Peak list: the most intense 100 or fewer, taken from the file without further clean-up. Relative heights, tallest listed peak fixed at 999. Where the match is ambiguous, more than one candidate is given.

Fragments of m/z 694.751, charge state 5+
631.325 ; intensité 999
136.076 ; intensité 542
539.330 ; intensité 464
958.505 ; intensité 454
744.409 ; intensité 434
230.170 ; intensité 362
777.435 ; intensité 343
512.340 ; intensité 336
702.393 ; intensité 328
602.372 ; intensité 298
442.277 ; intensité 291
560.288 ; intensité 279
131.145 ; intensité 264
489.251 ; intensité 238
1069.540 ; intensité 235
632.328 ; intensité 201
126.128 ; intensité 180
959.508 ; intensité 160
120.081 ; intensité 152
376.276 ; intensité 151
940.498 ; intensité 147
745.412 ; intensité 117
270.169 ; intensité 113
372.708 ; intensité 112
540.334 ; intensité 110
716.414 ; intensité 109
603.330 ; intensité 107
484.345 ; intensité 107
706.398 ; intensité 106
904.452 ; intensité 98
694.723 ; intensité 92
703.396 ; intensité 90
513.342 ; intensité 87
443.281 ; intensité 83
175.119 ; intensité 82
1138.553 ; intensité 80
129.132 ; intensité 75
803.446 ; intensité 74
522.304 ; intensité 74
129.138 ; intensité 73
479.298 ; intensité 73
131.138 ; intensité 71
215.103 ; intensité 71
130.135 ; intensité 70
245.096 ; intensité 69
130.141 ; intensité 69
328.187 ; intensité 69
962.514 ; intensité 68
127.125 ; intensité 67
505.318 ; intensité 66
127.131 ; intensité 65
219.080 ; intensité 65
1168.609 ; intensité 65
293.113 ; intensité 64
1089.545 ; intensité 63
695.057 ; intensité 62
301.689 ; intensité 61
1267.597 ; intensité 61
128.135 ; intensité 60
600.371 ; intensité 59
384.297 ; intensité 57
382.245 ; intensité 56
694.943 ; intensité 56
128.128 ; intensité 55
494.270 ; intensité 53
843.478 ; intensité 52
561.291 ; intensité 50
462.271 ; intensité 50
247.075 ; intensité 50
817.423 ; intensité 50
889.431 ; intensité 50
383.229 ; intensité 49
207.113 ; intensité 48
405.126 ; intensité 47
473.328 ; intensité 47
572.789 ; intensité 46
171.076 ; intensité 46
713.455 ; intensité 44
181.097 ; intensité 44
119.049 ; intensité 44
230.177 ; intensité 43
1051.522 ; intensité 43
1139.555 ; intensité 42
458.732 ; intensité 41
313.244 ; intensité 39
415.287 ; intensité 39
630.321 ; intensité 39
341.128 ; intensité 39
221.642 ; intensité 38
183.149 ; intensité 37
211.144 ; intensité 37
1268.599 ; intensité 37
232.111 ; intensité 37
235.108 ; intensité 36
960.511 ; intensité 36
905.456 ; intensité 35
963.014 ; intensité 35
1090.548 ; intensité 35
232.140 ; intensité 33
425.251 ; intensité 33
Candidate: [+229.1629]-SGDAAIVDMVPGK[+229.1629]PM[+15.9949]C[+57.0215]VESFSDYPPLGR
Assignment confidence: very high
Alternative assignments: none
Backbone bonds with an ion: 17 of 27
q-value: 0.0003
Residues whose order the peaks leave open: S1-D3, V10-V17, P25-L26
Ions assigned:
  631.325 b5
  136.076 immonium Y
  539.330 y5
  958.505 b8
  744.409 b6
  230.170 whole tag
  512.340 internal PGK[+229.1629]
  702.393 y6
  442.277 y4
  560.288 b4
  131.145 reporter ion
  489.251 b3
  632.328 b5 13C
  126.128 reporter ion
  959.508 b8 13C
  120.081 immonium F
  940.498 b8-H2O
  745.412 b6 13C
  270.169 y5^2
  540.334 y5 13C
  716.414 a6
  603.330 a5
  904.452 y8
  703.396 y6 13C
  513.342 internal PGK[+229.1629] 13C
  443.281 y4 13C
  175.119 y1
  1138.553 y10
  129.132 reporter ion
  522.304 y5-NH3
  129.138 reporter ion
  131.138 reporter ion
  215.103 internal VD
  130.135 reporter ion
  245.096 internal PM[+15.9949]
  130.141 reporter ion
  328.187 internal IVD
  127.125 reporter ion
  127.131 reporter ion
  219.080 internal DM-CO
  1089.545 b9
  1267.597 y11
  128.135 reporter ion
  128.128 reporter ion
  843.478 b7
  561.291 b4 13C
  247.075 internal DM
  817.423 y7
  207.113 internal SF-CO
  405.126 internal PM[+15.9949]C[+57.0215]
  1051.522 y9
  1139.555 y10 13C
  415.287 internal GK[+229.1629]
  221.642 y4^2
  183.149 internal PL-CO
  211.144 internal PL
  1268.599 y11 13C
  235.108 internal SF
  960.511 b8 13C2
  905.456 y8 13C
  1090.548 b9 13C
  232.140 y2
  425.251 y4-NH3

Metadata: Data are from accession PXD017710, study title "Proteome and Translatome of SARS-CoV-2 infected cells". Biological source: Homo sapiens. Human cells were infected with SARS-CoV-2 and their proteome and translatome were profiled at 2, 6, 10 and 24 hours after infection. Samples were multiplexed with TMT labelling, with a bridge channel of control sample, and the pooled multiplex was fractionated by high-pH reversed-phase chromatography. Conditions of this sample: run type: fraction series; material: cells; fraction: 5. The enzyme used for digestion was trypsin. Acquisition details: instrument Q Exactive HF, fragmentation HCD.